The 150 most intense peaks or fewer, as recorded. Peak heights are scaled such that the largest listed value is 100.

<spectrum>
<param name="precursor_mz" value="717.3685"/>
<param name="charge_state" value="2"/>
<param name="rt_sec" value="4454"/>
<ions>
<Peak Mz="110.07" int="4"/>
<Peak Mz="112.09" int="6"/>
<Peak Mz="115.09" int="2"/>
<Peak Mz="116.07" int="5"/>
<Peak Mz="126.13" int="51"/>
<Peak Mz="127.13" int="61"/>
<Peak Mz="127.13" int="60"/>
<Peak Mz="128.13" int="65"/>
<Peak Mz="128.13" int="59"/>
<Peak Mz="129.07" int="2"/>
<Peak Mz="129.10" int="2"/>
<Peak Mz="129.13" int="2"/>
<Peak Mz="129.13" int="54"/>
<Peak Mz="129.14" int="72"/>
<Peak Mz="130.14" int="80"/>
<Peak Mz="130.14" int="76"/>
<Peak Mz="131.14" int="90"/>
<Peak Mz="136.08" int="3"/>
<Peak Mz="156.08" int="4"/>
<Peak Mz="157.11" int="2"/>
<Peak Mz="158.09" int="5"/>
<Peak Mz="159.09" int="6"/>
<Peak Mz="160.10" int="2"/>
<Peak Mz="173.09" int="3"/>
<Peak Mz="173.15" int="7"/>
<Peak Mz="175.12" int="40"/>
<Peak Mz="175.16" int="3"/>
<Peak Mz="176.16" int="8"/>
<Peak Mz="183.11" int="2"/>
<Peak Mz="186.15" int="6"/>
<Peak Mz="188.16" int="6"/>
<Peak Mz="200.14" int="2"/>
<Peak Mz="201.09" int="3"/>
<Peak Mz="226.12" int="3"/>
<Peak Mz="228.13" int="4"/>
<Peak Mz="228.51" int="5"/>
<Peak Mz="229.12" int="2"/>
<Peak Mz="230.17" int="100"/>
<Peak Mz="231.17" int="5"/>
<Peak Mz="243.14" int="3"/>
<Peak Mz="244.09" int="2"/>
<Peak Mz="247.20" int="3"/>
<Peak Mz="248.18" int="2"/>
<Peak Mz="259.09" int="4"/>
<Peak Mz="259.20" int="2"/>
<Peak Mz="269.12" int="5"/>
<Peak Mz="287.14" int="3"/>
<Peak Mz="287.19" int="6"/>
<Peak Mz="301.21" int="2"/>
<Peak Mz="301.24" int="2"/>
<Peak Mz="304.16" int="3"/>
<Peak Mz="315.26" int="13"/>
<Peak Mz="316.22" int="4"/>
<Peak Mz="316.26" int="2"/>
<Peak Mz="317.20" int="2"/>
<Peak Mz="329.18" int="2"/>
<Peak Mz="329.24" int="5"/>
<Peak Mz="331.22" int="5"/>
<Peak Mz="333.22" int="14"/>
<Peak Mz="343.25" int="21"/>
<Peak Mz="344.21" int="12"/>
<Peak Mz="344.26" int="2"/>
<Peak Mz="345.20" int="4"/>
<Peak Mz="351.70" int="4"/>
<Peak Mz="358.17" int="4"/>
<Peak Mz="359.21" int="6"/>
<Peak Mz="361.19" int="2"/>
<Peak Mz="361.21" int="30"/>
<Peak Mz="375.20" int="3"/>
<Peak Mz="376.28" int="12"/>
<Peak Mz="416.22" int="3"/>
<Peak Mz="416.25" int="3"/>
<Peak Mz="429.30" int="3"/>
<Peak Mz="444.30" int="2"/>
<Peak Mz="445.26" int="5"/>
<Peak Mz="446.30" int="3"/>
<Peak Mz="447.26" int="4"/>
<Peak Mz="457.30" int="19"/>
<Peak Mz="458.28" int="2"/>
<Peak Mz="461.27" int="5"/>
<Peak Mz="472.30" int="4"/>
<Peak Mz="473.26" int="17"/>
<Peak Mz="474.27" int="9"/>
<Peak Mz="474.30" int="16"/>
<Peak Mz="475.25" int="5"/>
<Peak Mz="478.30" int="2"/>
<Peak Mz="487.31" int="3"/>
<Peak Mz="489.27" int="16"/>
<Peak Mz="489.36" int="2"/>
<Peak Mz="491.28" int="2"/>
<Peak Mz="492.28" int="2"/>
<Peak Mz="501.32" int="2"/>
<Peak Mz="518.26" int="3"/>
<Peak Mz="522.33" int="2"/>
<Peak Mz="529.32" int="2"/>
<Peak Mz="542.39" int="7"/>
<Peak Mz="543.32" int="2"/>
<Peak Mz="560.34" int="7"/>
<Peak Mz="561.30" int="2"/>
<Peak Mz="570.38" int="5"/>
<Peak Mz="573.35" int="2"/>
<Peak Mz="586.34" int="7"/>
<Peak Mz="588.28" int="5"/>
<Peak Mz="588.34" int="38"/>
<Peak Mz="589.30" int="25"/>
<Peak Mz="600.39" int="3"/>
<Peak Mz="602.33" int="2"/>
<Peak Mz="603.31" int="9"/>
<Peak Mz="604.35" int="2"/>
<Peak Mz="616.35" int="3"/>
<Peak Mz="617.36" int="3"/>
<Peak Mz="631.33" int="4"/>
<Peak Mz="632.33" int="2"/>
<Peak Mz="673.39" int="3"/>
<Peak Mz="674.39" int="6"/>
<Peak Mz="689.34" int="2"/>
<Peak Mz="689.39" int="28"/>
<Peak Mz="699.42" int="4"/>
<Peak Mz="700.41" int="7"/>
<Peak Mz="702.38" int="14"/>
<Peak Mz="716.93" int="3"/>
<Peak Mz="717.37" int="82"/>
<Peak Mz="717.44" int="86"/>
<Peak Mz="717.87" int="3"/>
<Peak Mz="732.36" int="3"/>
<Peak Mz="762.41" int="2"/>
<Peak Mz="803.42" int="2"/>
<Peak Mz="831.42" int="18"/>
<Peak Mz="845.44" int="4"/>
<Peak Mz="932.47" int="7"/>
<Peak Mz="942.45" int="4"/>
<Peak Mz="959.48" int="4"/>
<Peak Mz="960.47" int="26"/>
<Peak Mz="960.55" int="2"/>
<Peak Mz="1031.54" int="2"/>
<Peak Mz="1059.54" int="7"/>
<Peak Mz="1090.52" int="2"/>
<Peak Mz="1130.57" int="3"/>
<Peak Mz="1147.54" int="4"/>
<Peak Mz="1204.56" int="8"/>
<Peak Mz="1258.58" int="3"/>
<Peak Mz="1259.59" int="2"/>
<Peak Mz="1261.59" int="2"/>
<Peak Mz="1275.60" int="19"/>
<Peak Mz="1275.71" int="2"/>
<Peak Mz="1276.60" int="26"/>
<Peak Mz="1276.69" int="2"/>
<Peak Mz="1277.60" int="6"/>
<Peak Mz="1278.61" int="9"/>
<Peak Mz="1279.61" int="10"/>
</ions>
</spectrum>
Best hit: (tmt)-GGMNIEEVAER [firm]
Modified residues: a TMT 6/10/11-plex tag on the N-terminus
Molecular formula: C56[13C]4H101N16[15N]O21S
Intensity explained: 62%
Cleavages seen: 10 of 10
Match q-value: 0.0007
From protein: Succinate--CoA ligase [ADP-forming] subunit beta, mitochondrial (LSC2, P53312)
Position in protein: 166-176
Measured neutral mass: 1432.722 Da
Specificity: one end was not made by the enzyme
Peak identities: 112.09 imm R-NH3 | 126.13 reporter | 127.13 reporter | 127.13 reporter | 128.13 reporter | 128.13 reporter | 129.13 reporter | 129.13 reporter | 129.14 reporter | 130.14 reporter | 130.14 reporter | 131.14 reporter | 157.11 y1-H2O | 158.09 y1-NH3 | 175.12 y1 | 230.17 whole tag | 231.17 whole tag iso1 | 259.20 a1 | 287.14 y2-NH3 | 287.19 b1 | 304.16 y2 | 316.22 a2 | 344.21 b2 | 358.17 y3-NH3 | 375.20 y3 | 447.26 a3 | 474.27 y4 | 475.25 b3 | 561.30 a4 | 589.30 b4 | 603.31 y5 | 674.39 a5 | 702.38 b5 | 717.37 parent^2 | 717.87 parent^2 iso1 | 732.36 y6 | 803.42 a6 | 831.42 b6 | 845.44 y7 | 932.47 a7 | 959.48 y8 | 960.47 b7 | 1031.54 a8 | 1059.54 b8 | 1090.52 y9 | 1130.57 b9 | 1147.54 y10

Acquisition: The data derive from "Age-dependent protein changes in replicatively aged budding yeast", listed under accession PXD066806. Sample origin: Saccharomyces cerevisiae. Experimental condition: strain: BY4743 (diploid); material: isolated nuclei. The peptides come from proteins digested with trypsin. Instrument: Q Exactive.